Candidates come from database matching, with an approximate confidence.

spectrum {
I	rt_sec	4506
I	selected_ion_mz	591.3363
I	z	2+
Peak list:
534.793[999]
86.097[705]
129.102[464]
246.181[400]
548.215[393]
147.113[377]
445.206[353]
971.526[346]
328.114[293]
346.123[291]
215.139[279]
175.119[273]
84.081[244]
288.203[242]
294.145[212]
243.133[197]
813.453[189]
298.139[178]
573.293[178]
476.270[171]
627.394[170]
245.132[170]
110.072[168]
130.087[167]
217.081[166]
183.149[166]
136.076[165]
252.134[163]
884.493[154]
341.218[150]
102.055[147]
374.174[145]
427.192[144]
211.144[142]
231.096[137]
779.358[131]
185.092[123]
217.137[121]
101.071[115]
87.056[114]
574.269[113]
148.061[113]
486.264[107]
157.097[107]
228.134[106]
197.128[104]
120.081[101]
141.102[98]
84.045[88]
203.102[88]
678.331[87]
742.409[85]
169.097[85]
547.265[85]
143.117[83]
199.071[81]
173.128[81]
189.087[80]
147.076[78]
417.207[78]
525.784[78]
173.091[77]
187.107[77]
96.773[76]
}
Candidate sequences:
* LPSAADNRPLK 99%
PTMs: none | Calculated mass: 1180.6564 Da | Mass error: +1.4 ppm | Bonds covered: 6 of 10 | Residues whose order the peaks leave open: A5-D6, N7-L10
Fragment ions:
147.11  y1 +K
627.39  y5
813.45  y7 +AD
884.49  y8 +A
971.53  y9 +S
486.26  y9 2+
534.79  y10 2+ +P
211.14  b2 +LP
129.10  y1-H2O
130.09  y1-NH3
525.78  y10-H2O 2+
183.15  a2
84.08  imm(K-NH3)
86.10  imm(L/I)
87.06  imm(N)

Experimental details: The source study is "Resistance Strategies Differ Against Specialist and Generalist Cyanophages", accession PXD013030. Sample conditions: organism: Synechococcus; treatment: cyanophage infection. Proteolytic enzyme: trypsin. How were the spectra acquired? On Q Exactive, using HCD.